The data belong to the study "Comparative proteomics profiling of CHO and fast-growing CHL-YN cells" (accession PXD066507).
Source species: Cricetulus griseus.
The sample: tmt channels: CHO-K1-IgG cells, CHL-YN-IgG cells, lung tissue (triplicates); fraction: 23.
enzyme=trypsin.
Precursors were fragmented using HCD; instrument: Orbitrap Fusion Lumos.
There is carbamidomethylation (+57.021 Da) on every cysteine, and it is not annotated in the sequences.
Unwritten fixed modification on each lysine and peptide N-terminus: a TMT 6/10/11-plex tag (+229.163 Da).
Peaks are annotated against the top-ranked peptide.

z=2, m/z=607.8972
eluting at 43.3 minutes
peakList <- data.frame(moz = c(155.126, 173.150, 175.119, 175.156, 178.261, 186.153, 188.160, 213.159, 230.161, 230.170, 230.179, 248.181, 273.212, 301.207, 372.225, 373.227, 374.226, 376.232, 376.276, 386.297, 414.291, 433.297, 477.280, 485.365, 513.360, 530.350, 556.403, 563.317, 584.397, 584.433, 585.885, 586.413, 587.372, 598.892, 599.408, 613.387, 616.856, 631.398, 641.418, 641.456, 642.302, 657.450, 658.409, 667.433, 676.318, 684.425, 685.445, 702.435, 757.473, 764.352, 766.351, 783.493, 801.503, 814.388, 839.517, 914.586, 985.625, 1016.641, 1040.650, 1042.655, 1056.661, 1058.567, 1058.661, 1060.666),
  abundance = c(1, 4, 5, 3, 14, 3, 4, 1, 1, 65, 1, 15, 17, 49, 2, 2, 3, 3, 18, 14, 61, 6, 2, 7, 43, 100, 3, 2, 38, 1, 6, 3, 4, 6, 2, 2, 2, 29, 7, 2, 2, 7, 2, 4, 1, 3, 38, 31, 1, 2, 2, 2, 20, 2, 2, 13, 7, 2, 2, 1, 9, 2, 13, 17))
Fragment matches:
y1	376.276
y2	433.297
y3	530.350
y4	631.398
y5	702.435
y6	801.503
y7	914.586
b1	301.207
b2	414.291
b3	513.360
b4	584.397
b5	685.445
b7	839.517
y4-H2O	613.387
y5-H2O	684.425
y6-H2O	783.493
b5-H2O	667.433
a1	273.212
a2	386.297
a3	485.365
a4	556.403
a5	657.450
prec-H2O²⁺	598.892
int. LV	213.159
cleaved tag	230.170
Proposed peptide: ALVATPGK
Match probability: 99%
Error: -0.1 ppm
Intensity explained: 79%
Bonds covered: 7 of 7
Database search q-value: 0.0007
Order taken from the database: none